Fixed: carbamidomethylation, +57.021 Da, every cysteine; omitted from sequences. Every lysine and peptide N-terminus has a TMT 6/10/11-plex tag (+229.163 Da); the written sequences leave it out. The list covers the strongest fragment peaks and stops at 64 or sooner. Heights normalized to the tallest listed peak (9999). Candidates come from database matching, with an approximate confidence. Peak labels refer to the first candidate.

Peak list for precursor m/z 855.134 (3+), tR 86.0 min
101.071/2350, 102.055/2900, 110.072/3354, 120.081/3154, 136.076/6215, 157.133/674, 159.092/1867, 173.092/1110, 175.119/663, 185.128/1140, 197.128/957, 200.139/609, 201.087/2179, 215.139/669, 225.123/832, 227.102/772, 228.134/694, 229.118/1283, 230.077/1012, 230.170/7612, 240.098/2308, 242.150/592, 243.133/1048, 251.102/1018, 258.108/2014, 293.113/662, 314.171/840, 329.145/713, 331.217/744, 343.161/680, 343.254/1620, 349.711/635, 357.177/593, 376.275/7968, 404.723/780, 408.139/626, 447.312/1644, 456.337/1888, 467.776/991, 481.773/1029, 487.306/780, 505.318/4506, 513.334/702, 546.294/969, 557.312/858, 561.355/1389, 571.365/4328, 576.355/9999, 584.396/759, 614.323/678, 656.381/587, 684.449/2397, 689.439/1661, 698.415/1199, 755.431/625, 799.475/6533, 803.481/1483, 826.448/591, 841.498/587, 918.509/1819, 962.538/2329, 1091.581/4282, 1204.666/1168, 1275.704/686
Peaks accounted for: 101.071 imm Q; 102.055 imm E; 136.076 imm Y; 157.133 internal LA-CO; 173.092 internal AE-CO; 185.128 internal LA; 200.139 internal NI-CO; 201.087 internal AE; 215.139 internal EL-CO; 225.123 internal EL-H2O; 228.134 internal NI; 229.118 internal LD; 230.077 internal DN; 230.170 tag ion; 240.098 internal EQ-H2O; 242.150 internal QL; 243.133 internal EL; 258.108 internal EQ; 293.113 internal YE; 314.171 internal ELA; 329.145 internal AEQ; 343.161 internal LDN; 343.254 b1; 357.177 internal QLD; 376.275 y1; 408.139 internal DYE; 456.337 b2; 487.306 y2-H2O; 505.318 y2; 571.365 b3; 576.355 y3; 684.449 b4; 689.439 y4; 799.475 b5; 803.481 y5; 918.509 y6; 962.538 b6; 1091.581 b7; 1204.666 b8; 1275.704 b9
Interpretation: LLDLDYELAEQLDNIAEK
Assignment confidence: almost certain
Modified residues: only the fixed ones
Elemental formula: C109[13C]8H189N23[15N]2O38
Theoretical neutral mass: 2562.3834 Da
Bond coverage: 15 of 17
Protein: Collagen alpha-3(VI) chain (COL6A3, P12111)
Residues: 2010-2027
Order not fixed by the main ion series: E10-L12

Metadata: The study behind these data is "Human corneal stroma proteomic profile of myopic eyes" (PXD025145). Sample: Homo sapiens. Sample details: run type: fraction series; material: corneal stroma tissue (surgical lenticule); clinical group: myopia; tmt channels: low myopia (3 pools) and high myopia (3 pools); fraction: fraction 5. The protease used was trypsin. Mass spectrometer: Q Exactive. Fragmentation method: HCD.